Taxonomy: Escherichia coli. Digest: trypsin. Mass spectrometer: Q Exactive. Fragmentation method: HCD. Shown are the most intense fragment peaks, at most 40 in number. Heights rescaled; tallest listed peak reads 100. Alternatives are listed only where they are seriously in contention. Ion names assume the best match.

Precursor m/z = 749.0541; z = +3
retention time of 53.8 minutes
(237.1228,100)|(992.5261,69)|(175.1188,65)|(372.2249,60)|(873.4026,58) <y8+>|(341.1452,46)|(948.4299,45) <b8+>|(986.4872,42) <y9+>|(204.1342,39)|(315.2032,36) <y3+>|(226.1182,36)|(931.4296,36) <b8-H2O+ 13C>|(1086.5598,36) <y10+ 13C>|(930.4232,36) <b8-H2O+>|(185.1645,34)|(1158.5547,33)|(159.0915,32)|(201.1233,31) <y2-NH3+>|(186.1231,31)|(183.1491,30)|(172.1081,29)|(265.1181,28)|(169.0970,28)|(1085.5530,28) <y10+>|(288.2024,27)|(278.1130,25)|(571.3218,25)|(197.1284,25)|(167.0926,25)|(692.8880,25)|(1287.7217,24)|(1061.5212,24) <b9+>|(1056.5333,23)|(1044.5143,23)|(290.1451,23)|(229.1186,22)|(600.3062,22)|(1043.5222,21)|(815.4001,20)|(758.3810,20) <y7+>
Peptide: (+57.02)-EADKLGYNLVVLDSQNNPAK
Match probability: 20%
Next best: EADK(+57.02)LGYNLVVLDSQNNPAK, probability 5%; none of these, probability 75%